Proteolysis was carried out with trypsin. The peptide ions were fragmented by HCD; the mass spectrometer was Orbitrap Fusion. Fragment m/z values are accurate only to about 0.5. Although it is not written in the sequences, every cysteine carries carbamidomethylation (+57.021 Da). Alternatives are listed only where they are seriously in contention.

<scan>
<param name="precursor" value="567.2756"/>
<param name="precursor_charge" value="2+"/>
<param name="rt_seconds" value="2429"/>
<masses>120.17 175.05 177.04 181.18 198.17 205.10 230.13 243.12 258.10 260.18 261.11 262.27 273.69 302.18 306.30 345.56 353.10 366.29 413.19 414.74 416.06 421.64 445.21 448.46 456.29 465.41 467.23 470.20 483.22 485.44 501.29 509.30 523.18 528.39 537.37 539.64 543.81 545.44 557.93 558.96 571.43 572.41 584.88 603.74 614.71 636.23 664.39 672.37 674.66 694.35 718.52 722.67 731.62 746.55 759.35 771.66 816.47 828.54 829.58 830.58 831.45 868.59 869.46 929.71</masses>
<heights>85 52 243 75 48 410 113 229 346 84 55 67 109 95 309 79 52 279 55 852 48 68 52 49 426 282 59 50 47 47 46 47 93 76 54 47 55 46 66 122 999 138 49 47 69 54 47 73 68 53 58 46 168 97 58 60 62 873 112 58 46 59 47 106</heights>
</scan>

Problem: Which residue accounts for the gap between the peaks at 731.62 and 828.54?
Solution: Difference 96.92, in line with proline (P) (residue mass 97.05).

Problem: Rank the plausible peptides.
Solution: GFTPCPEVAR
Probability: 98%

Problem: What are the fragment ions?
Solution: 120.17 = immonium F, 177.04 = a2+, 205.10 = b2+, 306.30 = b3+, 345.56 = y3+, 366.29 = y6++, 414.74 = y7++, 465.41 = y8++, 545.44 = b5-H2O+, 571.43 = y5+, 572.41 = y5+ isotope, 731.62 = y6+, 828.54 = y7+, 829.58 = y7+ isotope, 929.71 = y8+

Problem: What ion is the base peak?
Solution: The ion y5+ gives the peak at m/z 571.43; it corresponds to the last 5 residues (PEVAR), charge 1+.